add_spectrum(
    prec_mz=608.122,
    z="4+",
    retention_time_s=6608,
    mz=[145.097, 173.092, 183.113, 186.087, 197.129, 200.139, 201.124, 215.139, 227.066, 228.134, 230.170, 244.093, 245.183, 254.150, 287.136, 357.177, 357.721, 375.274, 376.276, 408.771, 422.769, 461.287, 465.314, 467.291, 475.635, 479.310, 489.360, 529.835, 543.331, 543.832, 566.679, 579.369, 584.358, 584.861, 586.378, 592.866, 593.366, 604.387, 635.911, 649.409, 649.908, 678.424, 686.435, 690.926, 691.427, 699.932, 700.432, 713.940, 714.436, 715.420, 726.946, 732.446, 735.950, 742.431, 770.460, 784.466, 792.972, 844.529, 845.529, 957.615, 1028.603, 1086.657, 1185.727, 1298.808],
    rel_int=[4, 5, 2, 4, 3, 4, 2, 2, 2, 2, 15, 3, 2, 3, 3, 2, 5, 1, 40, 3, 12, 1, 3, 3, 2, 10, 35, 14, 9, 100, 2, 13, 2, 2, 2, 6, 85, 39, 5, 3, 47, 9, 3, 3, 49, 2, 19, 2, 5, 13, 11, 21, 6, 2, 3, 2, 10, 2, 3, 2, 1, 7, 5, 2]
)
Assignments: y1 +K[TMT6plex] at 376.276, y2 +L at 489.360, y2^2+ at 245.183, y3 +D at 604.387, y4 +Q at 732.446, y5 +I at 845.529, b3 +[TMT6plex]-K[TMT6plex]QE at 844.529, b3^2+ at 422.769, b4 +L at 957.615, b4^2+ at 479.310, b5 +E at 1086.657, b5^2+ at 543.832, b6 +V at 1185.727, b6^2+ at 593.366, b7 +L at 1298.808, b7^2+ at 649.908, b8^2+ +T at 700.432, b9^2+ +A at 735.950, b10^2+ +N at 792.972, y3-18 at 586.378, y4-18 at 714.436, y4-17 at 715.420, y4-18^2+ at 357.721, b6-18^2+ at 584.358, b8-18^2+ at 691.427, b9-18^2+ at 726.946, b10-17^2+ at 784.466, internal-TA-28 at 145.097, internal-TA at 173.092, internal-AN at 186.087, internal-LT-18 at 197.129, internal-NI-28 at 200.139, internal-LT at 215.139, internal-NI at 228.134, internal-QD at 244.093, internal-TAN at 287.136, internal-IQD at 357.177, whole tag at 230.170, b6-18^2+ iso1 at 584.861
Call: [TMT6plex]-K[TMT6plex]QELEVLTANIQDLK[TMT6plex]
Posterior probability: 0.99
Also possible: n/a
Organism: Homo sapiens
Precursor neutral mass: 2428.459 Da

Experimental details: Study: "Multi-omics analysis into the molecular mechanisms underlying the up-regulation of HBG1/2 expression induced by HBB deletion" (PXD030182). The sample analysed here came from Homo sapiens. Experimental condition: strain: HUDEP2; material: cells; mixed conditions: wild type and HBB knockout. Protein digestion was performed with trypsin. Data were collected with HCD fragmentation on LTQ Orbitrap.